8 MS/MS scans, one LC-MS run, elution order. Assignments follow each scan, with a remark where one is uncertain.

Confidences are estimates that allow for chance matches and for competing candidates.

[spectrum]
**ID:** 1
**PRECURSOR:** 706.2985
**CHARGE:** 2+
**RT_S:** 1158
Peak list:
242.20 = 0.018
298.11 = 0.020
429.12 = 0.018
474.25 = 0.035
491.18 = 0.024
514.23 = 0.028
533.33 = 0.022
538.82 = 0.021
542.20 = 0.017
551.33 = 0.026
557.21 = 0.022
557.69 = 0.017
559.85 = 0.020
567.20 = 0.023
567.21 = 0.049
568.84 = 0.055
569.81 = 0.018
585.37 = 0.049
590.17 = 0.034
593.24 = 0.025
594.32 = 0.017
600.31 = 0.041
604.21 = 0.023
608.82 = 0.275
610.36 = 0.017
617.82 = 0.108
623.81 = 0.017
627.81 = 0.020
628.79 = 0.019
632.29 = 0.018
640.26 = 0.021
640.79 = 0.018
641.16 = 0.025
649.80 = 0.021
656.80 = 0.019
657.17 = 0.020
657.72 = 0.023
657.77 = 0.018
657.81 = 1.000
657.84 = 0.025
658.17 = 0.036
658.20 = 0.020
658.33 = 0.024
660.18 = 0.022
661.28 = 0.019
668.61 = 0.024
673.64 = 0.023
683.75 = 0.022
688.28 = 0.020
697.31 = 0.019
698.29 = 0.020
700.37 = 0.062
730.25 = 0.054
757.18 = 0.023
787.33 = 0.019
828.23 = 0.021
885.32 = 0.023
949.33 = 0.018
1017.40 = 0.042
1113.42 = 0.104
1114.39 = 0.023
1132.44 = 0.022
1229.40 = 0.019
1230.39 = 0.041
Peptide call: GAVAPC[Carbamidomethyl]QSS[Phospho]PMAR
Posterior probability: 65%
Other contenders: GAVAPC[Carbamidomethyl]QS[Phospho]SPMAR (prob. 25%)
From protein: Myb/SANT-like DNA-binding domain-containing protein 7 (MSANTD7, A0A1W2PQ72)
Peak annotations, assuming the first:
  474.25 y4
  557.21 y9++
  628.79 y12-H3PO4++
  1017.40 b10-H2O
  1113.42 y9

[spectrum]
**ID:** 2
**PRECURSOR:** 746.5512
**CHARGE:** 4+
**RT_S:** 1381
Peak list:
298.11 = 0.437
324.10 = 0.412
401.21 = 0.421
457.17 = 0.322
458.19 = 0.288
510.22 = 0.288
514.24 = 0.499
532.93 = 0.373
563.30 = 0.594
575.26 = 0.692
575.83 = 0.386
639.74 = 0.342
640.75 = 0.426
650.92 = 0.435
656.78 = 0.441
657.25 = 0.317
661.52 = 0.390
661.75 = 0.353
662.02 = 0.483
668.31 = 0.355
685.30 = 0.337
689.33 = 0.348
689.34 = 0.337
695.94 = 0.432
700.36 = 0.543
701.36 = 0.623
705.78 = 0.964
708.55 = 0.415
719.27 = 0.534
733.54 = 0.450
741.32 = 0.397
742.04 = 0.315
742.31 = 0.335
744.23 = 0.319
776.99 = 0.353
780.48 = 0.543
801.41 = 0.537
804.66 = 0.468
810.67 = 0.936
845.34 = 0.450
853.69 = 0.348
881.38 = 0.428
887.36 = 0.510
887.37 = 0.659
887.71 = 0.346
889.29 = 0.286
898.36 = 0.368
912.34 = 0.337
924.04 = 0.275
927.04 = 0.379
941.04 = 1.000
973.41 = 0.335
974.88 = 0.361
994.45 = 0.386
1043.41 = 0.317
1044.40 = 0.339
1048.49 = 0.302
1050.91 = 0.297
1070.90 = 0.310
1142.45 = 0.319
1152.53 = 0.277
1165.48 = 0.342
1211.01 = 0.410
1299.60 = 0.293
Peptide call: YC[Carbamidomethyl]TETSGVHGDSPY[Phospho]GSGTMDTHSLESK
Posterior probability: 85%
Intensity explained: 30%
From protein: Supervillin (SVIL, O95425)
Order not fixed by the main ion series: S6-V8, G10-S12, P13-D20, S23-K27
Peak annotations:
  324.10 b2
  401.21 y7++
  563.30 y5
  695.94 y19+++
  700.36 y6
  705.78 y26++++
  742.04 p-H2O++++
  776.99 y22+++
  801.41 y7
  810.67 y23+++
  845.34 y15++
  853.69 y24+++
  887.37 y25+++
  898.36 b8
  974.88 y18++
  1043.41 y19++

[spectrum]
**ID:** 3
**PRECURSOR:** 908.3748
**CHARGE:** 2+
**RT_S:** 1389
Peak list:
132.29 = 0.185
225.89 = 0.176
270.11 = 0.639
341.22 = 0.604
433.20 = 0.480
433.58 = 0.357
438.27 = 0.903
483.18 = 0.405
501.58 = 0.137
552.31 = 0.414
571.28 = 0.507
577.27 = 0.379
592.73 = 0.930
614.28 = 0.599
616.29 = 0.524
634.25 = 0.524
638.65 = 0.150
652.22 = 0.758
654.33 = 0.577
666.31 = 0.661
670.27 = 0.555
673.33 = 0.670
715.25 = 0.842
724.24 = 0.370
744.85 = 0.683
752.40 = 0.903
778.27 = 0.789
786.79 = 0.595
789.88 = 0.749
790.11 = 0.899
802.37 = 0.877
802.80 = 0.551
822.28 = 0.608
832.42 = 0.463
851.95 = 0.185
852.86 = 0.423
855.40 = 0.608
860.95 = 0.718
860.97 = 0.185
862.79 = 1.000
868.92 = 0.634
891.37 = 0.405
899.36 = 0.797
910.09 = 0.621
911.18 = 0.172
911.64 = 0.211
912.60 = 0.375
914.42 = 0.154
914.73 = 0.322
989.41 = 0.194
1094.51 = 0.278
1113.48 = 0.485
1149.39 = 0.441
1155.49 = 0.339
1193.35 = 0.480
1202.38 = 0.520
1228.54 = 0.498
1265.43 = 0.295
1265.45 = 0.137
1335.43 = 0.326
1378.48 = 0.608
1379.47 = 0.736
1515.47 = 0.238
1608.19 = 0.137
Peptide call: Y[Phospho]NQTHYDFDNPPPK
Posterior probability: 55%
Other contenders: YNQTHY[Phospho]DFDNPPPK (prob. 20%); YNQT[Phospho]HYDFDNPPPK (prob. 15%)
From protein: Splicing factor Cactin (CACTIN, Q8WUQ7)
Peak annotations, assuming the first:
  341.22 y3
  438.27 y4
  552.31 y5
  724.24 b5
  778.27 b12-NH3++
  786.79 b12++
  899.36 p-H2O++
  1149.39 b8
  1378.48 b10
  1379.47 b10 iso1

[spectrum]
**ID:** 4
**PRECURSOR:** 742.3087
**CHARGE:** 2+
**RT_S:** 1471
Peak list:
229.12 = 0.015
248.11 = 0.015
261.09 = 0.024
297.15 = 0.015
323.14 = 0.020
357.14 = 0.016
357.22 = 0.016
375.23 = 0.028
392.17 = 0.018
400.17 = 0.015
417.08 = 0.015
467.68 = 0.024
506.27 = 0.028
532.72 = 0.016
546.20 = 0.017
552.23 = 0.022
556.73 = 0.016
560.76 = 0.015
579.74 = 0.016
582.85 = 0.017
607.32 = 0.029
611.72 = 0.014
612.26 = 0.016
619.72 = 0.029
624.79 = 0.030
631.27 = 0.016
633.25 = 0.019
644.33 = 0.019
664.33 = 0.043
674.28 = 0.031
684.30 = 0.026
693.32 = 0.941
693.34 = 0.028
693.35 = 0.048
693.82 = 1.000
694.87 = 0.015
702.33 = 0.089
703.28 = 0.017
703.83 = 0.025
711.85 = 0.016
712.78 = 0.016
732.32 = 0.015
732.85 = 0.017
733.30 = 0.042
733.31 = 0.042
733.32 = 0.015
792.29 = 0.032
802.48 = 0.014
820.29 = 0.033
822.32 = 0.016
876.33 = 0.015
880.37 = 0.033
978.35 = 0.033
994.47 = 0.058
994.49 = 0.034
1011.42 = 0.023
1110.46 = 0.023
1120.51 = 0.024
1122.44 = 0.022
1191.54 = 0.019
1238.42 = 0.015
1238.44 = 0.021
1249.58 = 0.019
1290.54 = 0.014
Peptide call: HGAGS[Phospho]GC[Carbamidomethyl]LGTMEVK
Posterior probability: 99%
Intensity explained: 73%
From protein: Partitioning defective 6 homolog beta (PARD6B, Q9BYG5)
Order not fixed by the main ion series: H1-G4, G6-L8, V13-K14
Peak annotations:
  323.14 b4
  375.23 y3
  506.27 y4
  546.20 b11-H2O++
  560.76 y11-H3PO4++
  607.32 y5
  619.72 b12++
  624.79 y13-H3PO4++
  664.33 y6
  693.32 p-H3PO4++
  693.82 p-H3PO4++ iso1
  733.30 p-H2O++
  792.29 a8
  820.29 b8
  880.37 b10-H3PO4
  978.35 b10
  994.47 y9
  1011.42 b11-H3PO4
  1120.51 y11-H3PO4
  1191.54 y12-H3PO4
  1238.44 b12

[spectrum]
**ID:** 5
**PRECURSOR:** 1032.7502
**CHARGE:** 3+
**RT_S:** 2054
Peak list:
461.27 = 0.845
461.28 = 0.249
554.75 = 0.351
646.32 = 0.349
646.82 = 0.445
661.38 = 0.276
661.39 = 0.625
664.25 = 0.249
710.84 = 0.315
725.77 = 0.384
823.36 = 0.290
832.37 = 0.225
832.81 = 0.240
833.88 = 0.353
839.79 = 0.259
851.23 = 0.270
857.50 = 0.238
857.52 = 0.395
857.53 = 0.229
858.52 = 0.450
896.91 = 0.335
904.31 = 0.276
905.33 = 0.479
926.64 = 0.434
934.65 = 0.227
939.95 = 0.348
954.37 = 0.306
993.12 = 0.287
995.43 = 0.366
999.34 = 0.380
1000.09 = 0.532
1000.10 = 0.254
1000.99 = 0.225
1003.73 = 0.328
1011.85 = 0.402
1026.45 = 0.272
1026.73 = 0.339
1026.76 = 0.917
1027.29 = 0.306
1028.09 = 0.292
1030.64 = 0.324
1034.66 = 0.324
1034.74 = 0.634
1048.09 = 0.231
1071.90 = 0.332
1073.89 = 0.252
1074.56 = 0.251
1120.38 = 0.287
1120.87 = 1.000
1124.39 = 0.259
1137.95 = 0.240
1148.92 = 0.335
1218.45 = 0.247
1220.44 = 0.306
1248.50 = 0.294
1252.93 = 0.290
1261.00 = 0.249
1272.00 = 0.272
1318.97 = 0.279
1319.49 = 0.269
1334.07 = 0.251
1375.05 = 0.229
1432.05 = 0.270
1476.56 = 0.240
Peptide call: NVRS[Phospho]DIS[Phospho]DQEEDEESEGC[Carbamidomethyl]PVSINLSK
Posterior probability: 50%
Other contenders: NVRSDIS[Phospho]DQEEDEES[Phospho]EGC[Carbamidomethyl]PVSINLSK (prob. 20%); NVRS[Phospho]DISDQEEDEES[Phospho]EGC[Carbamidomethyl]PVSINLSK (prob. 15%)
From protein: Pericentriolar material 1 protein (PCM1, Q15154)
Peak annotations, assuming the first:
  461.27 y4
  661.39 y6
  725.77 b12-H3PO4++
  823.36 y15-H2O++
  832.37 y15++
  857.52 y8
  896.91 y16++
  1000.09 p-H3PO4+++
  1011.85 b16++
  1026.76 p-H2O+++
  1074.56 y10
  1120.38 b18++
  1218.45 b20++
  1252.93 b21-H2O++
  1272.00 y22-NH3++
  1432.05 b24++

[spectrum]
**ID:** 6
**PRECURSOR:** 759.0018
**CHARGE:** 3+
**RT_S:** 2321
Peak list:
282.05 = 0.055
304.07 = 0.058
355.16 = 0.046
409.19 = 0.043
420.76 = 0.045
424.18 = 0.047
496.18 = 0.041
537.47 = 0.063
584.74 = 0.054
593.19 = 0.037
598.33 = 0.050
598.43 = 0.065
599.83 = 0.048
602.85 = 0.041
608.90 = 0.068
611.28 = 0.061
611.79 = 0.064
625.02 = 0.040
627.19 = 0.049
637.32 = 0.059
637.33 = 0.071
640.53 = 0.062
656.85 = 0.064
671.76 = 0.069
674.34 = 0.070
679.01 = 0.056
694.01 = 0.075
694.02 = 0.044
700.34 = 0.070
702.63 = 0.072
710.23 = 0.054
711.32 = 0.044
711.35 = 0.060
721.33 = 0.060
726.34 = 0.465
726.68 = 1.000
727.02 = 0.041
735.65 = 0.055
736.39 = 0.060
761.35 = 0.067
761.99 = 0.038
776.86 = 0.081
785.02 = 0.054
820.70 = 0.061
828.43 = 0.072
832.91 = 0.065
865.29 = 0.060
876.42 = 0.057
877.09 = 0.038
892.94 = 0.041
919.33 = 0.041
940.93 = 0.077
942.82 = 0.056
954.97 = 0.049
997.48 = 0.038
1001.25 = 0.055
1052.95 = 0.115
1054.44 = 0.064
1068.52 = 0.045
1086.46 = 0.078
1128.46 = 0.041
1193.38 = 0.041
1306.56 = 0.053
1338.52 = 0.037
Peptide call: NS[Phospho]LESISSIDRELS[Phospho]PEGPGK
Posterior probability: 55%
Peak annotations:
  282.05 b2
  424.18 y8-NH3++
  593.19 b5-H2O
  726.34 p-H3PO4+++
  726.68 p-H3PO4+++ iso1
  832.91 y15++
  876.42 y16++
  940.93 y17++
  997.48 y18++

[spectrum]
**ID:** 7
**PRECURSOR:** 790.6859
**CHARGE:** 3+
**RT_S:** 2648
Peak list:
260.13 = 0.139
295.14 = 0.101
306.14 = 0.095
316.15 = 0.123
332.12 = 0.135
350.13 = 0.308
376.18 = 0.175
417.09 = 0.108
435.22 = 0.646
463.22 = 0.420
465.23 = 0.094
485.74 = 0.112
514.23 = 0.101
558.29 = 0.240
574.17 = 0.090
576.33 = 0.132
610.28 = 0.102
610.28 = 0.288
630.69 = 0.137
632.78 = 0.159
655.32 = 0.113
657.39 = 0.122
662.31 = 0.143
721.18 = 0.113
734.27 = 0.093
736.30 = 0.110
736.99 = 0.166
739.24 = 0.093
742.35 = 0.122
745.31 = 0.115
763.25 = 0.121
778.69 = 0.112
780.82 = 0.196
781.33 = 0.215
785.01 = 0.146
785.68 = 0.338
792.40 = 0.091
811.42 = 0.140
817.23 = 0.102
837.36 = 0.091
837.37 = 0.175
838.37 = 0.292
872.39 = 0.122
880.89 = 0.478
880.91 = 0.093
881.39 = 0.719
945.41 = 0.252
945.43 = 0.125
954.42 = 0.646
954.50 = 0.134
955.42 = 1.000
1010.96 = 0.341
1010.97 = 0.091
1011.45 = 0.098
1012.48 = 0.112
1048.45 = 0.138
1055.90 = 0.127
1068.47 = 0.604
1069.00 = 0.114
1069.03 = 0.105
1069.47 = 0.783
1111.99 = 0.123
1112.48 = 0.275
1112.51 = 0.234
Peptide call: FSDLFSLAEEY[Phospho]EDSSTKPPK
Posterior probability: 99%
Intensity explained: 49%
From protein: Integrator complex subunit 3 (INTS3, Q68E01)
Order not fixed by the main ion series: E9-S14, S15-P19
Peak annotations:
  316.15 SDL internal
  332.12 b3-H2O
  350.13 b3
  435.22 a4
  463.22 b4
  485.74 y9-H2O++
  610.28 b5
  657.39 y6
  736.30 y12-H2O++
  745.31 y12++
  780.82 y13++
  781.33 y13++ iso1
  785.01 p-NH3+++
  792.40 b7-H2O
  837.37 y14++
  880.89 y15++
  881.39 y15++ iso1
  945.41 y16-H2O++
  954.42 y16++
  1010.96 y17++
  1068.47 y18++
  1111.99 y19++
  1112.48 b19++

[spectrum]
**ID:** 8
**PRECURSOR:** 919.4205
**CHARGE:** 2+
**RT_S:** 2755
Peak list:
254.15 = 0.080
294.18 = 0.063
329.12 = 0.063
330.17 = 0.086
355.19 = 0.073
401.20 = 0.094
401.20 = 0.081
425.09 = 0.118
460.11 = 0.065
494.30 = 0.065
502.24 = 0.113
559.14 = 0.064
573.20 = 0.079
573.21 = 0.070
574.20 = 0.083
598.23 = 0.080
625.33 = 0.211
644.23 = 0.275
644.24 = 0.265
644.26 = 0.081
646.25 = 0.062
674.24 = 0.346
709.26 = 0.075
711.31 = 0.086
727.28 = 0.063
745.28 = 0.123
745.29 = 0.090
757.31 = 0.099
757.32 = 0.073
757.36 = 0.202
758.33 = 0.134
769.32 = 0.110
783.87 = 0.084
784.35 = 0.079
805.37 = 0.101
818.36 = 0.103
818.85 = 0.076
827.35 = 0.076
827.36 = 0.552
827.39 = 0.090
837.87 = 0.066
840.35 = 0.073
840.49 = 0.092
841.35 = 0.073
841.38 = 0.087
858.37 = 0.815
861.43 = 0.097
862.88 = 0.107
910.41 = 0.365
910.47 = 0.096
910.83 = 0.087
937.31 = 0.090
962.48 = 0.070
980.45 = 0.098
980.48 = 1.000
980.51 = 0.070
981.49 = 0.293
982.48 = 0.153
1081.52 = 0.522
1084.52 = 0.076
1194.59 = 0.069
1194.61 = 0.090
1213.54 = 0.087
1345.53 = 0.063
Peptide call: LASEY[Phospho]LTPEEMVTFK
Posterior probability: 99%
Intensity explained: 51%
From protein: U4/U6.U5 tri-snRNP-associated protein 1 (SART1, O43290)
Order not fixed by the main ion series: S3-E4, P8-E10, V12-T13, F14-K15
Peak annotations:
  254.15 b3-H2O
  294.18 y2
  401.20 b4
  494.30 y4
  573.20 SEY[Phospho]L internal
  625.33 y5
  644.24 b5
  757.32 b6
  818.36 y13-H2O++
  818.85 y13-NH3++
  827.36 y13++
  840.35 b7-H2O
  841.35 b7-H2O iso1
  858.37 b7
  862.88 y14++
  910.41 p-H2O++
  962.48 y8-H2O
  980.48 y8
  1081.52 y9
  1194.61 y10

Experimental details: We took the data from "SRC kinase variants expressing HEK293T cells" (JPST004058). Material from Homo sapiens was analysed. Experimental condition: strain: HEK293T; material: cell lysate; extract: TiO2 phosphopeptide enrichment. Protein digestion was performed with trypsin.